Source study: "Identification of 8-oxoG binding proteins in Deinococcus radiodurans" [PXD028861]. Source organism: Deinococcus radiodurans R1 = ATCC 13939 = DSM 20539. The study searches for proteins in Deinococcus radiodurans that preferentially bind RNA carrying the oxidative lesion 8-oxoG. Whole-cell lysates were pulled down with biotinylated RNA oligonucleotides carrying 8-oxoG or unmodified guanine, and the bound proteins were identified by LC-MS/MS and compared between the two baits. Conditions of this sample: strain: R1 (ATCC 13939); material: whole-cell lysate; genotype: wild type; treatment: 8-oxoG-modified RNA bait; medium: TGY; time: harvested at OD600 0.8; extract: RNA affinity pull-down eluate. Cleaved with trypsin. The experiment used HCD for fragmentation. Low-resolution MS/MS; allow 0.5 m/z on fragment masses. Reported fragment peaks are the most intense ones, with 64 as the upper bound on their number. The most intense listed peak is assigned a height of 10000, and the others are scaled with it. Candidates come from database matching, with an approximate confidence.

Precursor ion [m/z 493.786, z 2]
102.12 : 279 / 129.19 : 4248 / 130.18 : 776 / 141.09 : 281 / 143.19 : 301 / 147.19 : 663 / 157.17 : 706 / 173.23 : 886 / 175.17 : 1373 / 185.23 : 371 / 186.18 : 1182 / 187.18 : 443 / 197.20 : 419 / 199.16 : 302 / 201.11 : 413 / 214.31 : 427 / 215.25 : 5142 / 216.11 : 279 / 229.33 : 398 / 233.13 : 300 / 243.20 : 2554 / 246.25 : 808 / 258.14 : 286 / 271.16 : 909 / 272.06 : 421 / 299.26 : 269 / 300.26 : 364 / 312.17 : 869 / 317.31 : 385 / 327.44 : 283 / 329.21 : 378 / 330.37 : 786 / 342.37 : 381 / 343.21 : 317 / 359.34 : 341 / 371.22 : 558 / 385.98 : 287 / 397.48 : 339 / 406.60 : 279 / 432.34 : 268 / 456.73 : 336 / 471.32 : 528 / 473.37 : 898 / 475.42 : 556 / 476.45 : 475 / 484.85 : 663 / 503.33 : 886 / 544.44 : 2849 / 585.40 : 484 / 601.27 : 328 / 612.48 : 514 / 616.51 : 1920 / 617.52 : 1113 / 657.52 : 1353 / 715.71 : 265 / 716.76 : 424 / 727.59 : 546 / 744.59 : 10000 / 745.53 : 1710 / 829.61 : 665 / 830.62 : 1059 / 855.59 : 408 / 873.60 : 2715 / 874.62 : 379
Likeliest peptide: IESLANLAR, 0.99
Theoretical neutral mass: 985.5556 Da; Share of listed intensity explained: 55%; Cleavages seen: 8 of 8; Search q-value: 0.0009; Observed mass: 985.557 Da; Order not shown by the fragments: none
Identified fragments: y(1)-18 (157.17), y(1) (175.17), a(2) (215.25), b(2) (243.20), y(2) (246.25), b(3)-18 (312.17), b(3) (330.37), y(3)-17 (342.37), y(3) (359.34), y(4) (473.37), y(5) (544.44), y(6) (657.52), y(7)-17 (727.59), y(7) (744.59), y(7) M+1 (745.53), y(8)-18 (855.59), y(8) (873.60), y(8) M+1 (874.62)